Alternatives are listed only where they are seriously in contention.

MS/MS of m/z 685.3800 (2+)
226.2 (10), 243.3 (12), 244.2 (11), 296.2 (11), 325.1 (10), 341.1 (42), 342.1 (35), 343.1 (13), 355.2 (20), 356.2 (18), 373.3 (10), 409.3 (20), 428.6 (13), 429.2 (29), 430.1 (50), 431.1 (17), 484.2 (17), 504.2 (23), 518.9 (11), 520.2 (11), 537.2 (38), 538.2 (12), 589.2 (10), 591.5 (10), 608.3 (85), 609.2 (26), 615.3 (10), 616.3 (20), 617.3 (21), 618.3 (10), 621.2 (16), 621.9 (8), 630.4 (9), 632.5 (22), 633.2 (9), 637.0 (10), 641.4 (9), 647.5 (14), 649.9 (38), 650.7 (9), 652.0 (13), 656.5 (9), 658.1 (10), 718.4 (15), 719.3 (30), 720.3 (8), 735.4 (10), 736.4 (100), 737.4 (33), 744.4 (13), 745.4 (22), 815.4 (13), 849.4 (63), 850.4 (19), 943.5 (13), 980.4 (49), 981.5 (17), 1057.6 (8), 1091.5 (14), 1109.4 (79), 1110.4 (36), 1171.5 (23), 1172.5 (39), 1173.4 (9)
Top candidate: QK[Label:2H(4)]EMLQAQLDR[Label:13C(6)]
Confidence in the match: 0.99
Mods: a SILAC label on K2 and a heavy SILAC label on R11
Molecular formula: C50[13C]6H94[2H]4N18O19S
Monoisotopic mass: 1368.7429 Da
Precursor mass error: +1.9 ppm
Source protein: Stalled ribosome sensor GCN1 (GCN1, Q92616)
Species: Homo sapiens
Order taken from the database: Q1-K2, D10-R11
What each peak is: 296.2 -> y(2), 409.3 -> y(3), 504.2 -> b(4)-NH3, 520.2 -> y(4)-NH3, 537.2 -> y(4), 538.2 -> y(4)+i, 608.3 -> y(5), 609.2 -> y(5)+i, 616.3 -> b(5)-H2O, 617.3 -> b(5)-NH3, 618.3 -> b(5)-NH3+i, 719.3 -> y(6)-NH3, 720.3 -> y(6)-NH3+i, 736.4 -> y(6), 737.4 -> y(6)+i, 744.4 -> b(6)-H2O, 745.4 -> b(6)-NH3, 815.4 -> b(7)-H2O, 849.4 -> y(7), 850.4 -> y(7)+i, 943.5 -> b(8)-H2O, 980.4 -> y(8), 981.5 -> y(8)+i, 1057.6 -> b(9)-NH3, 1091.5 -> y(9)-H2O, 1109.4 -> y(9), 1110.4 -> y(9)+i, 1171.5 -> b(10)-H2O

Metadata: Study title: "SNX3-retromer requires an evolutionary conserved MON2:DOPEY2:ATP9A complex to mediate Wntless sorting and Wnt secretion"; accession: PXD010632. Sample organism: Homo sapiens. Sample conditions: strain: RPE-1; material: cell lysate; extract: GFP nanotrap immunoprecipitation; silac channels: GFP (light), GFP-SNX3 (medium), GFP-SNX12 (heavy). Digested with trypsin. Run on LTQ Orbitrap Velos, fragmented with CID. MS2 resolution: low (0.5 m/z tolerance).